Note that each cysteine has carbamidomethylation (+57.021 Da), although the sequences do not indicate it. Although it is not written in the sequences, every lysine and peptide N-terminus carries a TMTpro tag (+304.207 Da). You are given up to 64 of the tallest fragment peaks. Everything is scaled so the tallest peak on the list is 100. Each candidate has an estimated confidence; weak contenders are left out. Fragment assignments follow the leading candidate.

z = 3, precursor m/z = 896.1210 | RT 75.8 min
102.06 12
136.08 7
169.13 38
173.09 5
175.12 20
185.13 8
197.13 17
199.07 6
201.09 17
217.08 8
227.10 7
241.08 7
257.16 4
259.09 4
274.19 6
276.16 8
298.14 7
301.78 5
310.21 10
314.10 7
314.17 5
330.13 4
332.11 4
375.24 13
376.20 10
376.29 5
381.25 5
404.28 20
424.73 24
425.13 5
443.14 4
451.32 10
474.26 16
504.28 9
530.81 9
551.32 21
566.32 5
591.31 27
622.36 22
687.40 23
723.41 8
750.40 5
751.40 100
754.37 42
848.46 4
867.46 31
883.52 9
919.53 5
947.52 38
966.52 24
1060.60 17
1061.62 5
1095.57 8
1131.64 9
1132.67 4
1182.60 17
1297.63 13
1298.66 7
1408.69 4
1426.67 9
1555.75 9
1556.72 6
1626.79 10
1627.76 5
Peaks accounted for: 175.12 is y1, 274.19 is y2, 375.24 is y3, 504.28 is y4, 591.31 is y5, 754.37 is y6, 867.46 is y7, 966.52 is y8, 1095.57 is y9, 1182.60 is y10, 1297.63 is y11, 1426.67 is y12, 404.28 is b1, 551.32 is b2, 622.36 is b3, 751.40 is b4, 947.52 is b6, 1060.60 is b7, 1131.64 is b8, 257.16 is y2-NH3, 687.40 is b4-CH4SO, 883.52 is b6-CH4SO, 376.29 is a1, 723.41 is a4, 169.13 is PV-CO internal, 173.09 is AE-CO internal, 185.13 is LA internal, 197.13 is PV internal, 199.07 is SE-H2O internal, 201.09 is AE internal, 217.08 is SE internal, 227.10 is EP internal, 241.08 is EE-H2O internal, 259.09 is EE internal, 298.14 is AEP internal, 310.21 is PVL internal, 314.10 is EDS-H2O internal, 314.17 is LAE internal, 330.13 is AEE internal, 332.11 is EDS internal, 381.25 is PVLA internal, 102.06 is E immonium, 136.08 is Y immonium
Top hit: VM(ox)AEPVLAEEDSEVLYSETVR
Certainty: almost certain
Modified residues: oxidation on M2
Calculated monoisotopic mass: 2685.3380 Da
Error: +1.2 ppm
Intensity explained: 81%
Cleavages seen: 19 of 20
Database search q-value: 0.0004
From protein: Protein REDUCED CHLOROPLAST COVERAGE 1 (REC1, F4HS99)
Location: 373-393
Species: Arabidopsis thaliana
Residues whose order the peaks leave open: P5-V6

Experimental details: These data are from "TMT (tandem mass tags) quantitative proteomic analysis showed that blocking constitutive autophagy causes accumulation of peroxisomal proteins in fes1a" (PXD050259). Species: Arabidopsis thaliana. Experimental condition: material: seedlings; medium: MS solid medium. Digestion: trypsin. Spectra were acquired by HCD fragmentation; the instrument was Q Exactive HF.